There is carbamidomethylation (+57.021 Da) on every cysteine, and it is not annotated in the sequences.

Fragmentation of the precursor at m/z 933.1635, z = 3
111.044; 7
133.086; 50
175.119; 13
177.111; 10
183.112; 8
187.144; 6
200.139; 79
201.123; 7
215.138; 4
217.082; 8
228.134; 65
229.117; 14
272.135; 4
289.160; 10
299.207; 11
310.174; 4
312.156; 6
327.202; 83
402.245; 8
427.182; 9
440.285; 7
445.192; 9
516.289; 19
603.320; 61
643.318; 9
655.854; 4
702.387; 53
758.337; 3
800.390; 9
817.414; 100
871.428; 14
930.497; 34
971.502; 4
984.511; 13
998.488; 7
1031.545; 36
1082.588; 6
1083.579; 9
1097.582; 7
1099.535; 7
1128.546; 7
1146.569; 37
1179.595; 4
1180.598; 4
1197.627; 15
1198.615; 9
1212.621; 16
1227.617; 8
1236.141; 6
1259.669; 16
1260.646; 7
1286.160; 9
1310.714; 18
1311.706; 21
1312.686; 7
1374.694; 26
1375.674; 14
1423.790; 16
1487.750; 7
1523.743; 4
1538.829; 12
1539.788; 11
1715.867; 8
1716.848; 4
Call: NLVLTGFSHIDLIDLDTIDVSNLNR
Estimated confidence: confident
Alternative assignments: none close
Chemical formula: C123H201N33O41 | Theoretical neutral mass: 2796.4658 Da | Mass error: +1.0 ppm | Explained intensity: 77% | Bonds covered: 18 of 24 | Species: Mus musculus
Ions assigned:
175.119 → y1
187.144 → LT-28 internal
200.139 → a2
201.123 → ID-28 internal
215.138 → LT internal
217.082 → DT internal
228.134 → b2
229.117 → ID internal
272.135 → y2-17
289.160 → y2
299.207 → a3
310.174 → b3-17
327.202 → b3
402.245 → y3
440.285 → b4
445.192 → DLDT internal
516.289 → y4
603.320 → y5
655.854 → b12^2
702.387 → y6
800.390 → y7-17
817.414 → y7
930.497 → y8
1031.545 → y9
1082.588 → b10
1128.546 → y10-18
1146.569 → y10
1179.595 → y21^2
1180.598 → b11-17
1197.627 → b11
1198.615 → b22^2
1227.617 → y22-17^2
1236.141 → y22^2
1259.669 → y11
1310.714 → b12
1374.694 → y12
1423.790 → b13
1487.750 → y13
1538.829 → b14
1715.867 → y15

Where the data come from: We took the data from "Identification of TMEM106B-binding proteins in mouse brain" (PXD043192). The sample comes from Mus musculus. Recorded for this sample: material: brain; extract: anti-TMEM106B immunoprecipitate. Protease: trypsin. Spectrometer: Q Exactive.